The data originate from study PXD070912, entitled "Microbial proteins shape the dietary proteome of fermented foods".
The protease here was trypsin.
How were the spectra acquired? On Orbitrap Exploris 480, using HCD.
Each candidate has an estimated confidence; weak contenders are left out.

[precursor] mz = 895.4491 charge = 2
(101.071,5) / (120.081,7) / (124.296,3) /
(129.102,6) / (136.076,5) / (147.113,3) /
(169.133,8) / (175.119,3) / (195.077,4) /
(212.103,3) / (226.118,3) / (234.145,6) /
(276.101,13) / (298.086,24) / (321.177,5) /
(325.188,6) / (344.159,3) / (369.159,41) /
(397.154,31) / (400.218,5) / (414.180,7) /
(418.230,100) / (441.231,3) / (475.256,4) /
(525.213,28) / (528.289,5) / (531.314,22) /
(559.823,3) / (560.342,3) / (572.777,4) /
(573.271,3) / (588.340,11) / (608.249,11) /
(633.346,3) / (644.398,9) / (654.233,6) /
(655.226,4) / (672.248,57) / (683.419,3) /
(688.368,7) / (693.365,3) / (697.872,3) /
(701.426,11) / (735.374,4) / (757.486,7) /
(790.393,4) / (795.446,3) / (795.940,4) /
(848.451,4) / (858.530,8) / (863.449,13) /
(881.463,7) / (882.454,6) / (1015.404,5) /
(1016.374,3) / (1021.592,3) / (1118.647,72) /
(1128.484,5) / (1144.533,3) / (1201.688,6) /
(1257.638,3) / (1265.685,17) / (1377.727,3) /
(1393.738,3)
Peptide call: C(+39.99)GPVQM(+15.99)PYTLLLPSSK
Estimated confidence: moderate
Identified fragments:
- y1 +K, 147.113
- y2 +S, 234.145
- y3 +S, 321.177
- y4 +P, 418.230
- y5 +L, 531.314
- y6 +L, 644.398
- y7 +L, 757.486
- y8 +T, 858.530
- y9 +Y, 1021.592
- y10 +P, 1118.647
- y10++, 559.823
- y11 +M(+15.99), 1265.685
- y11++, 633.346
- y12 +Q, 1393.738
- b3 +C(+39.99)GP, 298.086
- b4 +V, 397.154
- b5 +Q, 525.213
- b6 +M(+15.99), 672.248
- y1-H2O, 129.102
- y4-H2O, 400.218
- y11-CH4SO, 1201.688
- y12-H2O++, 688.368
- b6-CH4SO, 608.249
- b6-H2O, 654.233
- b6-NH3, 655.226
- b9-H2O, 1015.404
- b10-H2O, 1128.484
- a4, 369.159
- parent-CH4SO++, 863.449
- int(QM(+15.99)), 276.101
- int(PVQ), 325.188
- int(PYTL), 475.256
- int(PYTLL), 588.340
- int(PYTLLL), 701.426
- Imm-Q, 101.071
- Imm-Y, 136.076